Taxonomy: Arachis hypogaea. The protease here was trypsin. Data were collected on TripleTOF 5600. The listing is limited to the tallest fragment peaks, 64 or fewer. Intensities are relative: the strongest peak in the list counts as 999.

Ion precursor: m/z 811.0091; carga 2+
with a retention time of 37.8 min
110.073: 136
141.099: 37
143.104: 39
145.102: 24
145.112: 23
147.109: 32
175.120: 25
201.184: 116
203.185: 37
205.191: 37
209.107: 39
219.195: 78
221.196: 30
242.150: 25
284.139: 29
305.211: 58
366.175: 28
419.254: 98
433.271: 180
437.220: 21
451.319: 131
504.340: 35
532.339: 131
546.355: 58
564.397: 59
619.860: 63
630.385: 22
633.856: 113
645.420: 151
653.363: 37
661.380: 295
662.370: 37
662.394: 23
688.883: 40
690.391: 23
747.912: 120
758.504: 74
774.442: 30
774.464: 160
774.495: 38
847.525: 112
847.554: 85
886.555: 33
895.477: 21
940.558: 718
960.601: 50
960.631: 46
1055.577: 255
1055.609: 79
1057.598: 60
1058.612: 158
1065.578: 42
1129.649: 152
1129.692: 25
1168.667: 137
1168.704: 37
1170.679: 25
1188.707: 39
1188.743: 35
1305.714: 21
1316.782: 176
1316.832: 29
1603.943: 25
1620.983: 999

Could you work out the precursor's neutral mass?
Take the m/z, subtract 1.00728, multiply what remains by 2, and you get 1620.004 Da.

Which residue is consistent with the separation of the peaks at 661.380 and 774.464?
The gap amounts to 113.084; the matching residue is leucine or isoleucine (L/I) at residue mass 113.084.

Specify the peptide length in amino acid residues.
It contains 8 residues.

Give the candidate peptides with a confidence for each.
[iTRAQ8plex]-QLDLPWLK[iTRAQ8plex]
Confidence: 0.99
Lower-ranked matches: none close

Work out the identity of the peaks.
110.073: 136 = unassigned
141.099: 37 = unassigned
143.104: 39 = unassigned
145.102: 24 = unassigned
145.112: 23 = unassigned
147.109: 32 = unassigned
175.120: 25 = unassigned
201.184: 116 = unassigned
203.185: 37 = unassigned
205.191: 37 = unassigned
209.107: 39 = unassigned
219.195: 78 = unassigned
221.196: 30 = unassigned
242.150: 25 = unassigned
284.139: 29 = unassigned
305.211: 58 = tag ion
366.175: 28 = unassigned
419.254: 98 = unassigned
433.271: 180 = b(1)
437.220: 21 = unassigned
451.319: 131 = y(1)
504.340: 35 = unassigned
532.339: 131 = unassigned
546.355: 58 = b(2)
564.397: 59 = y(2)
619.860: 63 = unassigned
630.385: 22 = unassigned
633.856: 113 = unassigned
645.420: 151 = unassigned
653.363: 37 = unassigned
661.380: 295 = b(3)
662.370: 37 = unassigned
662.394: 23 = unassigned
688.883: 40 = unassigned
690.391: 23 = unassigned
747.912: 120 = unassigned
758.504: 74 = unassigned
774.442: 30 = unassigned
774.464: 160 = b(4)
774.495: 38 = unassigned
847.525: 112 = y(4)
847.554: 85 = unassigned
886.555: 33 = unassigned
895.477: 21 = unassigned
940.558: 718 = unassigned
960.601: 50 = unassigned
960.631: 46 = y(5)
1055.577: 255 = unassigned
1055.609: 79 = unassigned
1057.598: 60 = b(6)
1058.612: 158 = y(6)-NH3
1065.578: 42 = unassigned
1129.649: 152 = unassigned
1129.692: 25 = unassigned
1168.667: 137 = unassigned
1168.704: 37 = unassigned
1170.679: 25 = b(7)
1188.707: 39 = unassigned
1188.743: 35 = y(7)
1305.714: 21 = unassigned
1316.782: 176 = unassigned
1316.832: 29 = unassigned
1603.943: 25 = unassigned
1620.983: 999 = prec